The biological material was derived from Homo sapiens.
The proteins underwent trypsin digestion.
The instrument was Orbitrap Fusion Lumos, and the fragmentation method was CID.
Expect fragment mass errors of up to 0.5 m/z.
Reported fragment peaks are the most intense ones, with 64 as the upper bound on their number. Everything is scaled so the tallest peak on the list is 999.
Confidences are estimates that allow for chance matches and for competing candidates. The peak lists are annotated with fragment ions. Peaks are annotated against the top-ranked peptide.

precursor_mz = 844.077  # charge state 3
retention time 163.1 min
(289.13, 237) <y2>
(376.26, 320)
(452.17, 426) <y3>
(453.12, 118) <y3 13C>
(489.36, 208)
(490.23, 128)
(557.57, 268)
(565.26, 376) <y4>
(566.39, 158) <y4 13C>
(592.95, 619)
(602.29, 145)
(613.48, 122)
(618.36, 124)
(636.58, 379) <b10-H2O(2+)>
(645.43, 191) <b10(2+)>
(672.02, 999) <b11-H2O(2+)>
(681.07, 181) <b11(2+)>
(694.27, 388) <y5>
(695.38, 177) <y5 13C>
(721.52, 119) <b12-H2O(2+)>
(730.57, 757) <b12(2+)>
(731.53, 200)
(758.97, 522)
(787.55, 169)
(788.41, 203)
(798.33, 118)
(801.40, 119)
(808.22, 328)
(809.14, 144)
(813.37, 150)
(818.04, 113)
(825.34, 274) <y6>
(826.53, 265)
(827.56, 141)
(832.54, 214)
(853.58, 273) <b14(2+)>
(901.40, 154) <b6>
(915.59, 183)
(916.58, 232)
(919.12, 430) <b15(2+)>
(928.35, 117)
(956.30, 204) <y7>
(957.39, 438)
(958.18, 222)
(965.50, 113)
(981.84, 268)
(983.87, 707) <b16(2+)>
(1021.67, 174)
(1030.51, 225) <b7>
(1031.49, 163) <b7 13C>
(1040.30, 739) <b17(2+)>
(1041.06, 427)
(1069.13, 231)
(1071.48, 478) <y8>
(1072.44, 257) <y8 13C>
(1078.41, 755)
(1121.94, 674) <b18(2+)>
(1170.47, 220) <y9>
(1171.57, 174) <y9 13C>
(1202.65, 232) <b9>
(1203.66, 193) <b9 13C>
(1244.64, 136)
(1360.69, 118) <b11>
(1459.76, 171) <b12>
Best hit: (tmt)-LLSN(deam)GWETASAVDMMELYNR
Probability correct: 0.90
Mods: a TMT 6/10/11-plex tag on the N-terminus and deamidation on N4
Intensity explained: 56%
Cleavages seen: 12 of 19
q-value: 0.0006
Source protein: Leucine carboxyl methyltransferase 1 (LCMT1, Q9UIC8)
Protein's organism: Homo sapiens
Measured neutral mass: 2529.209 Da